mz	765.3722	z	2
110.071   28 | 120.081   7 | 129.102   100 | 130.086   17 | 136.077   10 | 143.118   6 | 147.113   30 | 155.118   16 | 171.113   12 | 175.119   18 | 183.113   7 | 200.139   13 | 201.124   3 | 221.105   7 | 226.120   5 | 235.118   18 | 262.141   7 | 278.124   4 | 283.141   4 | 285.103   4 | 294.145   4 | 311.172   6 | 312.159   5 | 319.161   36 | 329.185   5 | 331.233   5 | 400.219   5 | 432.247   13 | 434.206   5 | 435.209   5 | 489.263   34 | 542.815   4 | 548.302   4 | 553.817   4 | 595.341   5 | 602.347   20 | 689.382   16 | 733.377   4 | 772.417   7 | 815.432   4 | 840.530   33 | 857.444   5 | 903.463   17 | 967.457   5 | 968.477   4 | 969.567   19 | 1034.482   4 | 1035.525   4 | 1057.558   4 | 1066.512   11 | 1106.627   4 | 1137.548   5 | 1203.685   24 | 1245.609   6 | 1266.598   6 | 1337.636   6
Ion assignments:
- y1+, 147.113
- y2+, 262.141
- y3+, 319.161
- y4+, 432.247
- y5+, 489.263
- y6+, 602.347
- y7+, 689.382
- y9+, 967.457
- b2+, 200.139
- b3+, 329.185
- b4+, 400.219
- y1-H2O+, 129.102
- y1-NH3+, 130.086
- y9-CH4SO+, 903.463
- y12-CH4SO+, 1266.598
- y13-CH4SO+, 1337.636
- b2-NH3+, 183.113
- b3-H2O+, 311.172
- b3-NH3+, 312.159
- Imm-Y, 136.077
Possible peptides:
#1 KAEAYM(ox)MSLGIGDK	35%
#2 KAEAYM(ox)MSLGLGDK	35%
#3 KAEAYMM(ox)SLGIGDK	25%
Measured neutral mass: 1528.730 Da

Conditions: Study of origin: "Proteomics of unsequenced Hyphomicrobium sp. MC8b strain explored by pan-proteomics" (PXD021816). The sample was prepared from Hyphomicrobium sp. MC8b. Experimental condition: strain: MC8b; material: cells; medium: mineral minimal medium; time: exponential phase; genome: PRJEB40967. Proteolytic enzyme: trypsin. Instrument | Q Exactive HF.